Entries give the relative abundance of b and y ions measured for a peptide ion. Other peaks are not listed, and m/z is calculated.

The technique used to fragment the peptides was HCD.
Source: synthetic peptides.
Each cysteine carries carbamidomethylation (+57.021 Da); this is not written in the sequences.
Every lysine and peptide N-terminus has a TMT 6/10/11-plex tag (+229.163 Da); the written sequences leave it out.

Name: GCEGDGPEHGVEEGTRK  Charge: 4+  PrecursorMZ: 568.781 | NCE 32
345.727 150 y4(2+)
410.248 125 y5(2+)
414.565 225 y9(3+)
447.222 25 b2
474.769 25 y6(2+)
489.930 125 y11(3+)
508.937 999 y12(3+)
524.303 75 y7(2+)
547.279 25 y13(3+)
552.814 524 y8(2+)
566.287 50 y14(3+)
576.265 50 b3
584.748 100 b9(2+)
613.259 50 b10(2+)
621.344 300 y9(2+)
633.286 25 b4
685.865 100 y10(2+)
727.314 50 b12(2+)
734.391 75 y11(2+)
748.313 450 b5
762.902 50 y12(2+)
791.836 50 b13(2+)
805.335 125 b6
1031.430 75 b8

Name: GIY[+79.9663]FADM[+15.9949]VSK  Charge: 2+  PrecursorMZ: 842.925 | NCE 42
287.192 999 b1
376.276 679 y1
400.276 819 b2
463.308 769 y2
562.376 270 y3
643.305 410 b3
709.412 30 y4
790.374 250 b4
861.411 200 b5
895.476 20 y6
976.438 529 b6

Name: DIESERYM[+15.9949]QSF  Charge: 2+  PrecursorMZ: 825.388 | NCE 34
166.086 190 y1
253.118 150 y2
345.197 999 b1
381.177 50 y3
458.281 240 b2
480.253 470 b6(2+)
561.785 90 b7(2+)
587.324 470 b3
635.303 40 b8(2+)
674.356 210 b4
699.332 40 b9(2+)
742.848 60 b10(2+)
803.398 290 b5
847.377 30 y6
959.500 30 b6
1063.451 30 y8
1122.563 10 b7
1192.494 20 y9
1305.578 40 y10

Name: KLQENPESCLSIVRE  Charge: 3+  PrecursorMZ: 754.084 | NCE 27
148.060 10 y1
294.218 100 b1(2+)
304.162 70 y2
350.760 140 b2(2+)
403.230 60 y3
414.789 300 b3(2+)
479.310 509 b4(2+)
516.314 60 y4
536.332 999 b5(2+)
584.858 70 b6(2+)
587.428 60 b1
595.298 170 y10(2+)
603.346 170 y5
649.379 340 b7(2+)
692.895 90 b8(2+)
700.512 30 b2
716.430 90 y6
772.911 110 b9(2+)
828.571 30 b3
829.453 70 b10(2+)
872.969 100 b11(2+)
876.461 80 y7
929.511 20 b12(2+)
957.613 40 b4
963.493 220 y8
979.045 30 b13(2+)
1071.656 110 b5
1092.535 50 y9
1189.588 230 y10
1303.631 50 y11
1432.674 20 y12

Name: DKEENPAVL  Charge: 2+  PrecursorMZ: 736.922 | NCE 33
231.170 30 y2
345.197 30 b1
399.260 40 y4
480.774 60 b4(2+)
537.795 280 b5(2+)
586.322 200 b6(2+)
621.840 999 b7(2+)
671.374 529 b8(2+)
960.540 10 b4
1074.583 50 b5

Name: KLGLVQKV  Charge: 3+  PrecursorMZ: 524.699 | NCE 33
118.086 50 y1
294.218 290 b1(2+)
350.760 370 b2(2+)
379.270 350 b3(2+)
435.812 889 b4(2+)
475.344 330 y2
485.347 999 b5(2+)
549.376 400 b6(2+)
603.403 639 y3
702.471 310 y4
815.555 110 y5
870.618 80 b4
872.577 200 y6
969.686 90 b5
985.661 150 y7

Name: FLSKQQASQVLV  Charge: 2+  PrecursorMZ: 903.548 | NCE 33
231.170 40 y2
377.239 80 b1
490.323 50 b2
577.355 20 b3
595.869 100 b6(2+)
631.387 170 b7(2+)
674.903 210 b8(2+)
738.932 999 b9(2+)
788.467 949 b10(2+)
845.009 529 b11(2+)
934.613 30 b4
1062.671 20 b5
1190.730 30 b6
1261.767 30 b7
1316.774 10 y10
1348.799 20 b8
1429.858 20 y11

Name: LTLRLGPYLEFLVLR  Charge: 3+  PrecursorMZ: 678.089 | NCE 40
175.119 250 y1
343.254 999 b1
357.247 36 b4(2+)
444.302 71 b2
557.386 36 b3
572.358 36 b8(2+)
628.900 36 b9(2+)
647.424 107 y5
693.421 285 b10(2+)
766.956 178 b11(2+)
776.466 71 y6
823.498 107 b12(2+)
889.551 71 y7
1052.614 36 y8
1149.667 71 y9
1206.688 71 y10
1319.772 36 y11

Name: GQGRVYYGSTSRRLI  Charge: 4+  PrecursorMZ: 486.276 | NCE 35
132.102 83 y1
287.192 83 b1
314.690 500 b4(2+)
364.224 166 b5(2+)
401.287 83 y3
415.250 166 b2
445.264 416 y8(2+)
445.756 999 b6(2+)
472.272 250 b3
526.796 583 y9(2+)
527.288 666 b7(2+)
552.637 250 y14(3+)
555.798 999 b8(2+)
566.639 166 b13(3+)
599.314 583 b9(2+)
608.328 833 y10(2+)
657.862 500 y11(2+)

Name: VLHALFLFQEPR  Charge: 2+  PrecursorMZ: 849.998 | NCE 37
175.119 150 y1
272.172 999 y2
329.239 859 b1
401.214 40 y3
442.323 629 b2
455.789 250 b6(2+)
512.331 110 b7(2+)
529.273 50 y4
579.382 410 b3
585.865 30 b8(2+)
629.341 40 y10(2+)
649.895 20 b9(2+)
650.419 330 b4
676.341 110 y5
685.883 20 y11(2+)
714.416 40 b10(2+)
763.503 250 b5
789.425 110 y6
910.571 250 b6
936.494 230 y7
1023.655 150 b7
1049.578 270 y8
1120.615 480 y9
1170.724 80 b8
1257.674 500 y10
1298.782 60 b9
1370.758 440 y11
1427.825 80 b10

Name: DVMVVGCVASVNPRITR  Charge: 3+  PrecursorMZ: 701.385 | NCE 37
175.119 999 y1
276.167 68 y2
321.706 186 y5(2+)
345.197 423 b1
378.727 51 y6(2+)
389.251 68 y3
428.262 34 y7(2+)
444.266 271 b2
471.778 68 y8(2+)
507.296 85 y9(2+)
575.306 610 b3
642.405 119 y5
665.356 203 y12(2+)
674.374 982 b4
714.891 254 y13(2+)
756.448 68 y6
764.425 119 y14(2+)
773.443 271 b5
829.945 203 y15(2+)
830.464 406 b6
879.479 271 y16(2+)
964.518 169 b16(2+)
990.495 169 b7
1013.585 85 y9
1329.706 51 y12